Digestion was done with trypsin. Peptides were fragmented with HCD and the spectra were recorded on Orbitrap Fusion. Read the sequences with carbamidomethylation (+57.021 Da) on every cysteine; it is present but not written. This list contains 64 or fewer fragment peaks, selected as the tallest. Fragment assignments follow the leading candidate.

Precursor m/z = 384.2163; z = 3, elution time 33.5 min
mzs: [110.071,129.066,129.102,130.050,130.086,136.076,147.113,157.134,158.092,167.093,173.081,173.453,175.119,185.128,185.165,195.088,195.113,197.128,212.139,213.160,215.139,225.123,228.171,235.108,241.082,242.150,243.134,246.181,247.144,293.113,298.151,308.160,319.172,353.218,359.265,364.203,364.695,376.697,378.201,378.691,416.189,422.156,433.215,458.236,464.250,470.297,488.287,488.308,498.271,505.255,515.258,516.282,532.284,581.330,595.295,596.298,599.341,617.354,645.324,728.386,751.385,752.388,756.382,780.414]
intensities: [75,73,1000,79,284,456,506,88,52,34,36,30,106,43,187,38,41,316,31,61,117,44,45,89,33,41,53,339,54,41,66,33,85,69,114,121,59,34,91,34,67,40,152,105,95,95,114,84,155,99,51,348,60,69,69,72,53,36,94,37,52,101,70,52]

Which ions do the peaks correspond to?
147.113	y1 +K
246.181	y2 +V
359.265	y3 +I
488.308	y4 +E
617.354	y5 +E
780.414	y6 +Y
243.134	b2 +EI
129.102	y1-H2O
130.086	y1-NH3
228.171	y2-H2O
470.297	y4-H2O
599.341	y5-H2O
225.123	b2-H2O
353.218	b3-H2O
516.282	b4-H2O
645.324	b5-H2O
215.139	a2
422.156	internal YEE
136.076	Imm-Y

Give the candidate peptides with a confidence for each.
EIKYEEIVK, 99%

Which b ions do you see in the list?
b2.

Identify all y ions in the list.
y1, y2, y3, y4, y5 and y6.

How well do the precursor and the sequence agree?
The error is -0.9 ppm, given a calculated m/z of 384.2167.

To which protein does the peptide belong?
Fumarate hydratase class I / tartrate dehydratase, alpha subunit (SMUL_1680, A0AA86ANP5, Sulfurospirillum multivorans), residues 3 to 11.